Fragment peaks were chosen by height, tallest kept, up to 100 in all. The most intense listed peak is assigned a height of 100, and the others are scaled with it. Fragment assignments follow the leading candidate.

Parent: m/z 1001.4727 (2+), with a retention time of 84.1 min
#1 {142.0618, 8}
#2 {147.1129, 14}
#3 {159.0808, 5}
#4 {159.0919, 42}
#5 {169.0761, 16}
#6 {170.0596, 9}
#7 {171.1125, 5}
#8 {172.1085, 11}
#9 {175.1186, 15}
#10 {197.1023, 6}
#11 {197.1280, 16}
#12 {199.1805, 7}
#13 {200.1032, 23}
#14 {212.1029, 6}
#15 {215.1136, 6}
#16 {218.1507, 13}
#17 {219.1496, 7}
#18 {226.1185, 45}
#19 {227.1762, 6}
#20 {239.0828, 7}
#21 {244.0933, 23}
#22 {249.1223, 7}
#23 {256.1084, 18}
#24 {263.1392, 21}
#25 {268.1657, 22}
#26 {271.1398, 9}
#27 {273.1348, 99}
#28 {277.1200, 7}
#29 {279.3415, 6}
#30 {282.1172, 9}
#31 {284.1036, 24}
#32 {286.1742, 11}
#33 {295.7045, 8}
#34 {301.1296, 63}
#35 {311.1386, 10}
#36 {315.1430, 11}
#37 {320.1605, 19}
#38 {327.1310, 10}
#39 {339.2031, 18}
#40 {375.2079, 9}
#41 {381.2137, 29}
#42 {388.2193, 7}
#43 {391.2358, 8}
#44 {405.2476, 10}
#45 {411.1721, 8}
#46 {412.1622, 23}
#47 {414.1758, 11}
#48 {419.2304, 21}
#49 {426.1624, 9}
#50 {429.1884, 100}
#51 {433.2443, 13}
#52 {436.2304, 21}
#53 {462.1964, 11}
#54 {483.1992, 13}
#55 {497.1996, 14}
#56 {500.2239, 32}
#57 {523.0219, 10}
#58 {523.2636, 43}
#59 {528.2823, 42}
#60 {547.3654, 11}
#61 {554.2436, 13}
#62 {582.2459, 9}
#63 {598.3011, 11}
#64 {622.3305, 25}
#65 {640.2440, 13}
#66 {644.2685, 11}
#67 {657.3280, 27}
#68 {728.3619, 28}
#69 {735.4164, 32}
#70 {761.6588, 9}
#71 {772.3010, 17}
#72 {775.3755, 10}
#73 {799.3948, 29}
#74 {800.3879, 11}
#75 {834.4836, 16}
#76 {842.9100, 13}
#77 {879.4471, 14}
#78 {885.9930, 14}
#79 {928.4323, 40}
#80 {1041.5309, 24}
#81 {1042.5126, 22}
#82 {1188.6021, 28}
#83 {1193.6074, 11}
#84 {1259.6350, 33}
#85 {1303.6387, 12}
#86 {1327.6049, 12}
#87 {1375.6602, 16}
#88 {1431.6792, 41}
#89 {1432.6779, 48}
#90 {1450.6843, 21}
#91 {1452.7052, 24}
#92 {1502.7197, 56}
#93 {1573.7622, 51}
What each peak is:
147.11 → y1 +K
218.15 → y2 +A
381.21 → y3 +Y
528.28 → y4 +F
657.33 → y5 +E
728.36 → y6 +A
799.39 → y7 +A
928.43 → y8 +E
1041.53 → y9 +L
1188.60 → y10 +F
1259.64 → y11 +A
1431.68 → y13 +GD
1502.72 → y14 +A
1573.76 → y15 +A
301.13 → b2 +NW
429.19 → b3 +Q
500.22 → b4 +A
842.91 → y16-NH3^2
284.10 → b2-NH3
411.17 → b3-H2O
412.16 → b3-NH3
483.20 → b4-NH3
554.24 → b5-NH3
1327.60 → b13-H2O
273.13 → a2
172.11 → internal-QA-CO
200.10 → internal-QA
244.09 → internal-AGD
249.12 → internal-EF-CO
271.14 → internal-QAA
277.12 → internal-EF
311.14 → internal-FY
315.14 → internal-WQ
159.09 → imm. W
1432.68 → y13 13C
Shortlist:
1) NWQAAGDAFLEAAEFYAK (0.99)
PTMs: none
Theoretical neutral mass: 2000.9268 Da
Precursor error: +2.0 ppm
Explained intensity: 57%
Bonds covered: 15 of 17
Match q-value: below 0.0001
Precursor neutral mass: 2000.931 Da

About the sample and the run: Protein digestion was performed with trypsin. Which fragmentation method? HCD.